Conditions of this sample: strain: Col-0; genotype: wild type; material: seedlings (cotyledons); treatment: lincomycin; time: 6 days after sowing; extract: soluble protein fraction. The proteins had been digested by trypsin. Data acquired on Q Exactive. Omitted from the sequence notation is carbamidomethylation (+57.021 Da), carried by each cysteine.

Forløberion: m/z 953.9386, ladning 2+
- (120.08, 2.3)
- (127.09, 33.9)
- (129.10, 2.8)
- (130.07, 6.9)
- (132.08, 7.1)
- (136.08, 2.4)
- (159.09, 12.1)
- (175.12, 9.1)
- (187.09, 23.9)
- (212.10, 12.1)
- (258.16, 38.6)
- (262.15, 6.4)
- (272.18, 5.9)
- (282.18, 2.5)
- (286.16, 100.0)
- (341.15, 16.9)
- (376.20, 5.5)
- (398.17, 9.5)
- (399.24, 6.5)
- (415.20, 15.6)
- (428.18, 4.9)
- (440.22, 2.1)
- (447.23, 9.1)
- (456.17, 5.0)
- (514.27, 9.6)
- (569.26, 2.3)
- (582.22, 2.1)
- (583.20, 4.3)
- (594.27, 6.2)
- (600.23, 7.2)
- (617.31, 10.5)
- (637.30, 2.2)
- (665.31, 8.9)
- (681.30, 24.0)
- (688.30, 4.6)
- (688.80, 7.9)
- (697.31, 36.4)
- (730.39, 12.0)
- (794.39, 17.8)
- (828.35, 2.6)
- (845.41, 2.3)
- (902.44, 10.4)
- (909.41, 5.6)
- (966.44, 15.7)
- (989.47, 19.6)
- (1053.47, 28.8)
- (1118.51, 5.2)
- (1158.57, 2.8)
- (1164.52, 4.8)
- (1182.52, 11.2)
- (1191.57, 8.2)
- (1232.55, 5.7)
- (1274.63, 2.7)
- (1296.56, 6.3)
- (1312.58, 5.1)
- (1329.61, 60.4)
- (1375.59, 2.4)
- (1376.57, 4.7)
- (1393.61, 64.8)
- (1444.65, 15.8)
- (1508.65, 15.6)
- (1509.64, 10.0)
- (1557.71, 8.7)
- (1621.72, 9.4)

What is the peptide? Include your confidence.
1. VWLDPNESGDISM(ox)ANSR, probability 95%

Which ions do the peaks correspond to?
m/z 159.09: imm(W)
m/z 175.12: y1
m/z 212.10: int PN
m/z 258.16: a2
m/z 262.15: y2
m/z 286.16: b2
m/z 341.15: int PNE
m/z 376.20: y3
m/z 399.24: b3
m/z 415.20: int WLD
m/z 428.18: int PNES
m/z 440.22: int LDPN
m/z 447.23: y4
m/z 456.17: int DPNE
m/z 514.27: b4
m/z 594.27: y5
m/z 600.23: int PNESGD
m/z 617.31: y6-64
m/z 665.31: y13-64^2
m/z 681.30: y6
m/z 688.30: y13-18^2
m/z 688.80: y13-17^2
m/z 697.31: y13^2
m/z 730.39: y7-64
m/z 794.39: y7
m/z 845.41: y8-64
m/z 902.44: y9-64
m/z 909.41: y8
m/z 966.44: y9
m/z 989.47: y10-64
m/z 1053.47: y10
m/z 1118.51: y11-64
m/z 1164.52: y11-18
m/z 1182.52: y11
m/z 1232.55: y12-64
m/z 1296.56: y12
m/z 1329.61: y13-64
m/z 1375.59: y13-18
m/z 1376.57: y13-17
m/z 1393.61: y13
m/z 1444.65: y14-64
m/z 1508.65: y14
m/z 1621.72: y15

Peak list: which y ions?
y1, y2, y3, y4, y5, y6, y7, y8, y9, y10, y11, y12, y13, y14 and y15.

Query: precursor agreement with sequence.
Calculated m/z: 953.9336; error: +5.2 ppm.